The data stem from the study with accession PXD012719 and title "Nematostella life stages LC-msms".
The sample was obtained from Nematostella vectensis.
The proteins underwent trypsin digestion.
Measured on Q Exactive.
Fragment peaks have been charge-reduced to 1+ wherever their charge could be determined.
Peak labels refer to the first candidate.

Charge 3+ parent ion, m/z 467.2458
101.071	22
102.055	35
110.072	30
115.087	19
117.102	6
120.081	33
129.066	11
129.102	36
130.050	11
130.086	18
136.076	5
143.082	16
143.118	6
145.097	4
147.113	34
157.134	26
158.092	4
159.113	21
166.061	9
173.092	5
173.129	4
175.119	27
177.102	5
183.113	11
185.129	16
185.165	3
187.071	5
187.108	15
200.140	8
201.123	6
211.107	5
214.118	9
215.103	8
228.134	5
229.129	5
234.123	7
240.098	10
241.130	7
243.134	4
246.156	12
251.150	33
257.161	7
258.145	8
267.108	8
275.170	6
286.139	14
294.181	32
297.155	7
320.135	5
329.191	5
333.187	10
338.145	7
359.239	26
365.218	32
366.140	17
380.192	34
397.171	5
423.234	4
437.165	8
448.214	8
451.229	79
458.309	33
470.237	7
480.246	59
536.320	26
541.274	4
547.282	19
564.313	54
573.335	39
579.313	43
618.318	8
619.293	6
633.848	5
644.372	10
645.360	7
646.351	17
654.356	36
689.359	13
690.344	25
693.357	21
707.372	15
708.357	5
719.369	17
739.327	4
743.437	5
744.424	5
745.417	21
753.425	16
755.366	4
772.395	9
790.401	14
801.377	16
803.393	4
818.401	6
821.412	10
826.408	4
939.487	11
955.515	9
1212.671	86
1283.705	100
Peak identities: 101.071 [Q immonium], 102.055 [E immonium], 110.072 [H immonium], 120.081 [F immonium], 129.102 [y1-H2O], 130.086 [y1-NH3], 147.113 [y1], 183.113 [y3++], 251.150 [b2], 286.139 [int. VDA], 294.181 [y2], 320.135 [int. HEA-H2O], 338.145 [int. HEA], 365.218 [y3], 380.192 [b3], 423.234 [a4], 451.229 [b4], 480.246 [y4], 536.320 [a5], 564.313 [b5], 579.313 [y5], 689.359 [y6-H2O], 690.344 [y6-NH3], 693.357 [b6], 707.372 [y6], 818.401 [y7-H2O], 821.412 [b7]
Best candidate: IHEALEQVDAFK
Est. probability: 99%
Precursor mass error: +0.9 ppm
Matched intensity: 44%
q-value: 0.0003
Precursor neutral mass: 1398.716 Da